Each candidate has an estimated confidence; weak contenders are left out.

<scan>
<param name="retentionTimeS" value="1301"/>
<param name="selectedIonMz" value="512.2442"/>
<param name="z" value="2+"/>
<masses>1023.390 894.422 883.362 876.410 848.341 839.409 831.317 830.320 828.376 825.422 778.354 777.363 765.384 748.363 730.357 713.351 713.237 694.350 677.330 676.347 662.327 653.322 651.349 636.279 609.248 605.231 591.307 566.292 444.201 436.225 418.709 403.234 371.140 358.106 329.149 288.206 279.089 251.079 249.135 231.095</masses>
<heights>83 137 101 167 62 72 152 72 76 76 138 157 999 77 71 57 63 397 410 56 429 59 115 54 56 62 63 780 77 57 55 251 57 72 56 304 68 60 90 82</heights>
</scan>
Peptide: EEAQYDLR
Reliability: 0.99
Other candidates: -
Calculated mass: 1022.4669 Da
Precursor error: +6.8 ppm
Share of listed intensity explained: 58%
Backbone bonds with an ion: 6 of 7
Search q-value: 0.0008
Protein match: Phosphatidylinositol 4-phosphate 5-kinase type-1 gamma (PIP5K1C, O60331)
Order not fixed by the main ion series: L7-R8
Explained peaks: 288.206 -> y2 | 403.234 -> y3 | 566.292 -> y4 | 694.350 -> y5 | 765.384 -> y6 | 894.422 -> y7 | 676.347 -> y5-H2O | 677.330 -> y5-NH3 | 748.363 -> y6-NH3 | 876.410 -> y7-H2O | 231.095 -> a2

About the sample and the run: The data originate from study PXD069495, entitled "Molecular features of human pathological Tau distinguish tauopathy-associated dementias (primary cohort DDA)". The material is from Homo sapiens. Peptides were produced with trypsin as the protease. Acquisition instrument: timsTOF Pro.